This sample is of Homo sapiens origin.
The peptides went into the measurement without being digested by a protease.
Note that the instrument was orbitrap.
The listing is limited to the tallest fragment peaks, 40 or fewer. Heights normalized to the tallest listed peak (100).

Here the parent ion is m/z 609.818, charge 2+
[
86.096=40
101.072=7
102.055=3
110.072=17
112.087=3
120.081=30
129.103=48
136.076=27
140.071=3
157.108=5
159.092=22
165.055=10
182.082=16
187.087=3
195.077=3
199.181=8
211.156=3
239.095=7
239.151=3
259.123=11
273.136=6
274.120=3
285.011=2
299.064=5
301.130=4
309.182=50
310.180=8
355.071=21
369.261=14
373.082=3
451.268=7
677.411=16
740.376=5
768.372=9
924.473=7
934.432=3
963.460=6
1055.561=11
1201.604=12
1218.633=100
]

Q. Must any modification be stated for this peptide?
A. Nope.

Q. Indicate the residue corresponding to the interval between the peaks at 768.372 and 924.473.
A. gap=156.101; residue=arginine (R); residue mass=156.101

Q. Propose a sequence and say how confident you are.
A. RVYFSDRLY
Est. probability: 99%

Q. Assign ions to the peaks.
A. prec at 1218.633; Imm-L/I at 86.096; Imm-F at 120.081; Imm-Y at 136.076; y1 at 182.082; b6 at 768.372; y3 at 451.268; b7 at 924.473; y7 at 963.460; a6 at 740.376; Imm-R-NH3 at 112.087; b2-NH3 at 239.151

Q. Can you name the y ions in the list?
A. y1, y3 and y7.

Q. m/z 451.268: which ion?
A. At m/z 451.268 the ion is y3, which denotes the last 3 residues (RLY), charge 1+.

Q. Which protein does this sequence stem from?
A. Cilia- and flagella-associated protein 20 (CFAP20, Q9Y6A4), residues 164 to 172.